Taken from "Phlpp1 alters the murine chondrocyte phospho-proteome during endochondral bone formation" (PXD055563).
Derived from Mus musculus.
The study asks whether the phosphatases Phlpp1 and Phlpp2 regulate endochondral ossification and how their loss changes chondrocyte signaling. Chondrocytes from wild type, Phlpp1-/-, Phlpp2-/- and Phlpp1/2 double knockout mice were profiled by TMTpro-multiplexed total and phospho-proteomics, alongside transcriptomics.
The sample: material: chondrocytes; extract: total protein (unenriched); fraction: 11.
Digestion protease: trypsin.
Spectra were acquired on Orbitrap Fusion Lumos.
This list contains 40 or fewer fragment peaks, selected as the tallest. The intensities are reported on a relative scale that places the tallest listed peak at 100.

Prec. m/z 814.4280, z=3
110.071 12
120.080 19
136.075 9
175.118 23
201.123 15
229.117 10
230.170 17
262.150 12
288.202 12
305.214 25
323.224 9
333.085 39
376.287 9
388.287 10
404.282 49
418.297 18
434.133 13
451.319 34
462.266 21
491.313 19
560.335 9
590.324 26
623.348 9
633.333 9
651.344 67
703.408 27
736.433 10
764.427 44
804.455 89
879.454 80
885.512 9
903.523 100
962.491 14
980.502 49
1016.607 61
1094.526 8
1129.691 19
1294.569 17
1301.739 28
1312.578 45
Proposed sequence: [+304.2071]-VSC[+57.0215]LDTC[+57.0215]GDLLVTLQSLSR
Certainty: 99%
PTMs: a TMTpro tag on the N-terminus, carbamidomethylation on C3 and carbamidomethylation on C7 | Error: -0.2 ppm | Explained intensity: 86% | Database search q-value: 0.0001
Assignments:
175.118: y1
201.123: VT internal
229.117: LD internal
262.150: y2
305.214: tag ion
333.085: C[+57.0215]GD internal
376.287: a1
404.282: b1
434.133: DTC[+57.0215]G internal
462.266: y4
491.313: b2
590.324: y5
623.348: a3
633.333: b3-H2O
651.344: b3
703.408: y6
736.433: a4
764.427: b4
804.455: y7
879.454: b5
885.512: y8-H2O
903.523: y8
962.491: b6-H2O
980.502: b6
1016.607: y9
1129.691: y10
1294.569: b9-H2O
1301.739: y12
1312.578: b9